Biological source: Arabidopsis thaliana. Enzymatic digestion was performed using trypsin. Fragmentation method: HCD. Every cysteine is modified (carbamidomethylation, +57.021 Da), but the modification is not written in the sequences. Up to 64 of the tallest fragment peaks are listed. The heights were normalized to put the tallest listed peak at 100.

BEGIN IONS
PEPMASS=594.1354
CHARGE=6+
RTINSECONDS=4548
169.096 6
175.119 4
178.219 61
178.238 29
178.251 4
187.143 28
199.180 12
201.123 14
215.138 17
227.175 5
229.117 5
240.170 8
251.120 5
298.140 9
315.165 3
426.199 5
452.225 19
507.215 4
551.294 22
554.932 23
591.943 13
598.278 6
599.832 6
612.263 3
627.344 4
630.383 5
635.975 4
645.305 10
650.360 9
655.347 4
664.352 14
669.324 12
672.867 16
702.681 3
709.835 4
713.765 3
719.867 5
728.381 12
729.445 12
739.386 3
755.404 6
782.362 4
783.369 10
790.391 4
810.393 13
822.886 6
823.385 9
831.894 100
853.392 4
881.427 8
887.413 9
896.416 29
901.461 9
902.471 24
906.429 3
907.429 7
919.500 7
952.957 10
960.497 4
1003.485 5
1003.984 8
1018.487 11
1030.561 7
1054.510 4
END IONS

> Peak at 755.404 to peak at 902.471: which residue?
For a gap of 147.067, the match is phenylalanine (F), with residue mass 147.068.

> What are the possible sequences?
KLQQEQFKPAEQVTLEPFERDHACVVGGYR (99%)

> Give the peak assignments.
169.10 internal PA, 175.12 y1, 187.14 internal TL-28, 201.12 internal VT, 215.14 internal TL, 298.14 internal PAE, 426.20 internal PAEQ, 452.23 y4, 551.29 y5, 554.93 y14(3+), 599.83 b10(2+), 627.34 b5, 645.31 y11(2+), 650.36 y6, 655.35 b11-18(2+), 664.35 b11(2+), 669.32 y17(3+), 709.84 y12(2+), 719.87 b12-17(2+), 728.38 b12(2+), 755.40 b6, 782.36 internal PFERDH, 783.37 y13(2+), 810.39 y7, 822.89 y14-18(2+), 823.39 y14-17(2+), 831.89 y14(2+), 881.43 y8, 887.41 y15-18(2+), 896.42 y15(2+), 902.47 b7, 952.96 y16(2+), 1003.49 y17(2+), 1003.98 y17(2+) M+1, 1018.49 y9, 1030.56 b8

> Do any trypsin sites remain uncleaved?
Yes: after K1 and R20 (2 in all).